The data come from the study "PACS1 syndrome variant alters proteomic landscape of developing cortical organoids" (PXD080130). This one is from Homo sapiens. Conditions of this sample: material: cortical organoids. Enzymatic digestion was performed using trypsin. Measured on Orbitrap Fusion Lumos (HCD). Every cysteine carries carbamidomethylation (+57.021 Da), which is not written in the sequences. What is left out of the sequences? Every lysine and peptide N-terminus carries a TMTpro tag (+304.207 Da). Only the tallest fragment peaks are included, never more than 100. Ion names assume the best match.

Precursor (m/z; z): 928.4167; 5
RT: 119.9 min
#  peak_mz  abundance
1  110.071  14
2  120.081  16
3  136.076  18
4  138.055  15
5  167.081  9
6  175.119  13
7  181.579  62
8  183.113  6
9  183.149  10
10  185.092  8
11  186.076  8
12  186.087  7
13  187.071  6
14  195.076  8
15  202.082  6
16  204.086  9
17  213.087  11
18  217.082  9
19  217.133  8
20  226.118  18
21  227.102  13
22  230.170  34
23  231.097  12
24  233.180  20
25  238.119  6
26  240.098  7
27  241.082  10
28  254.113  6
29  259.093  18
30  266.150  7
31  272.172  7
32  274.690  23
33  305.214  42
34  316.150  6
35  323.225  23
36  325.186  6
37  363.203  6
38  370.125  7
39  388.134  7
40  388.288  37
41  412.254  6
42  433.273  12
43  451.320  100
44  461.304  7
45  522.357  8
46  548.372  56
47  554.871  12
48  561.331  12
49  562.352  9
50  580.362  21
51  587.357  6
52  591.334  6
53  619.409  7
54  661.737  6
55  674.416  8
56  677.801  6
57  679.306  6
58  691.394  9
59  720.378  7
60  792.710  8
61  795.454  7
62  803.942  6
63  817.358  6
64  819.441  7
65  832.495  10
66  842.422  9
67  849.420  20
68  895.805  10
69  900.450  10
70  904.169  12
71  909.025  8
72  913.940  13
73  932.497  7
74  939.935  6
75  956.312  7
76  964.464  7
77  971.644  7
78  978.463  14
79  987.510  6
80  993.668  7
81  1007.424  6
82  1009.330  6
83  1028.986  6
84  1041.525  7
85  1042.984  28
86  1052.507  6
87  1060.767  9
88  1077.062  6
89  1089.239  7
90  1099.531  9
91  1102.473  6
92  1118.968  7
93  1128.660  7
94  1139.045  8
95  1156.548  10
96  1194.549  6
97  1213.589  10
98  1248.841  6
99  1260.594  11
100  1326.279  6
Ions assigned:
451.320	y1+
580.362	y2+
795.454	y4+
591.334	b5++
720.378	b7++
849.420	b9++
913.940	b10++
978.463	b11++
1042.984	b12++
1099.531	b13++
1156.548	b14++
562.352	y2-H2O+
691.394	y3-NH3+
370.125	internal EEE-H2O
388.134	internal EEE
136.076	Imm-Y
305.214	whole tag
Interpretation: GEKEEEEEEEEEINIY[Phospho]AVTEEESDEEGSQEK 85% / something unlisted 15%
Mods: phosphorylation on Y16
Chemical formula: C172[13C]21H301N38[15N]6O84P
Calculated monoisotopic mass: 4637.0898 Da
Order not shown by the fragments: G1-E5, I15-G27, S28-Q29